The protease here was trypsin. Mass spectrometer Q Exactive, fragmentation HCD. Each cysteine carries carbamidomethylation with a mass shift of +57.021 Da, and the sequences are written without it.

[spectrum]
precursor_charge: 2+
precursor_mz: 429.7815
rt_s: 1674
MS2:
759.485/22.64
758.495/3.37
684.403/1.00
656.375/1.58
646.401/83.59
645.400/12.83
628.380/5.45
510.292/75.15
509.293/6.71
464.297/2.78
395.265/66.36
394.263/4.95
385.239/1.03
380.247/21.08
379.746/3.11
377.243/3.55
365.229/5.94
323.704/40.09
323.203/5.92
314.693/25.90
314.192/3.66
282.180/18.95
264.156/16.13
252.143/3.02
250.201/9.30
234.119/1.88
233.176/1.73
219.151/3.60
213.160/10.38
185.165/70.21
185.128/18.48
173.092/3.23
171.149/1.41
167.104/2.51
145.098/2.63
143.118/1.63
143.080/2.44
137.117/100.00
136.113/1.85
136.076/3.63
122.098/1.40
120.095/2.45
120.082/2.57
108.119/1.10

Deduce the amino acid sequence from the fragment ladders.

Precursor record: m/z 429.7815 | charge 2+ | neutral mass 857.548 Da.

y series, read from the C-terminus, starting from water plus a proton (19.018):
y1 185.128: +166.110 = R(+10.01)
y2 282.180: +97.052 = P
y3 395.265: +113.085 = L/I
y4 510.292: +115.027 = D
y5 646.401: +136.109 = K(+8.01)
y6 759.485: +113.084 = L/I
From the final y ion to the full peptide (MH+): 99.07 = V

b ladder as read from the N-terminus, with a proton (1.007) as the base:
b2 213.160: +212.153 = a mass that would fit L/I + V
b? 464.297: +251.137 = an unread stretch
The last b ion falls 376.25 short of MH+ minus water, which corresponds to an unread stretch

The match is VLK[+8.0142]DLPR[+10.0083] (calculated mass 857.545 Da). Note that the steps do not separate L from I.

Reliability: 99%
Explained peaks:
  185.128 y1
  185.165 a2
  213.160 b2
  250.201 internal LK[+8.0142]
  252.143 internal K[+8.0142]D
  282.180 y2
  323.704 y5^2
  365.229 internal LK[+8.0142]D
  380.247 y6^2
  395.265 y3
  464.297 b4
  510.292 y4
  646.401 y5
  759.485 y6